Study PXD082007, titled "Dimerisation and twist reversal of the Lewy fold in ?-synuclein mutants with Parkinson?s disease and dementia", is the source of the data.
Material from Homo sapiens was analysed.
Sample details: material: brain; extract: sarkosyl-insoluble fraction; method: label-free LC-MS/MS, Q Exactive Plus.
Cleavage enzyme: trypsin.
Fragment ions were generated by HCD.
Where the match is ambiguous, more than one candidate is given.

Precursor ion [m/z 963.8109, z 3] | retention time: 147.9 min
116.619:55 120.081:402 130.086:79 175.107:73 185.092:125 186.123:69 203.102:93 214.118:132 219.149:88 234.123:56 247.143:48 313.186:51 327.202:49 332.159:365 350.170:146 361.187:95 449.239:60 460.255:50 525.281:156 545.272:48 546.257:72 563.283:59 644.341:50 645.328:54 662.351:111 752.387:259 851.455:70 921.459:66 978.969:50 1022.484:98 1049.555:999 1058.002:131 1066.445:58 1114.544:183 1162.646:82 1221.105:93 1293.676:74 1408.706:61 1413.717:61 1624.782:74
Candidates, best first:
1. TTFVNVIASGQFSEDMIPTVGFNMRK | 99%
Molecular formula: C128H201N33O39S2
Error: -3.2 ppm
Intensity explained: 94%
Backbone bonds with an ion: 15 of 25
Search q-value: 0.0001
Observed mass: 2888.411 Da
Stretches of unproven order: G10-F12, S13-E14, P18-T19, G21-K26
Assigned peaks:
ion	m/z
y6	752.387
y7	851.455
y9	1049.555
y9^2	525.281
y10	1162.646
y11	1293.676
y12	1408.706
y14	1624.782
y17^2	978.969
y18^2	1022.484
y19^2	1058.002
y20^2	1114.544
y22^2	1221.105
b2	203.102
b3	350.170
b4	449.239
b5	563.283
b6	662.351
y1-NH3	130.086
b2-H2O	185.092
b3-H2O	332.159
b5-H2O	545.272
b5-NH3	546.257
b6-H2O	644.341
b6-NH3	645.328
a2	175.107
internal VN-CO	186.123
internal VN	214.118
internal FV-CO	219.149
internal FV	247.143
internal VNV	313.186
internal NVI	327.202
internal FVN	361.187
internal FVNV	460.255
imm F	120.081